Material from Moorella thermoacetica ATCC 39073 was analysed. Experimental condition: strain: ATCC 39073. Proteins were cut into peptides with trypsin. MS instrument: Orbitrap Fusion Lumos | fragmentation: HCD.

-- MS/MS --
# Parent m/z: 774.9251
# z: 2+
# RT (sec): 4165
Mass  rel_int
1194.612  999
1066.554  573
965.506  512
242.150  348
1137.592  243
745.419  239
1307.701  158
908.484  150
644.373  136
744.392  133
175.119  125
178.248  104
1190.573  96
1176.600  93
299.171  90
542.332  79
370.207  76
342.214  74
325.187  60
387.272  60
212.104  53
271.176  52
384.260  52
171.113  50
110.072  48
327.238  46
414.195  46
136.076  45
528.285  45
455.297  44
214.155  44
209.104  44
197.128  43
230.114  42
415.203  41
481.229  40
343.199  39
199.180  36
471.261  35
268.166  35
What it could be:
1. AGIIGATGYTGAELVR | 99%
PTMs: none
Molecular formula: C68H113N19O22
Theoretical neutral mass: 1547.8308 Da
Cleavages seen: 10 of 15
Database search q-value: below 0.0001
Observed mass: 1547.836 Da
Order not shown by the fragments: A1-I3, G11-E13, L14-V15
Peak annotations: 1194.612 -> y12; 1066.554 -> y10; 965.506 -> y9; 242.150 -> b3; 1137.592 -> y11; 745.419 -> y7; 1307.701 -> y13; 908.484 -> y8; 644.373 -> y6; 175.119 -> y1; 1176.600 -> y12-H2O; 387.272 -> y3; 212.104 -> int GAT-H2O; 171.113 -> int GI; 136.076 -> imm(Y); 214.155 -> a3; 230.114 -> int GAT; 343.199 -> int IGAT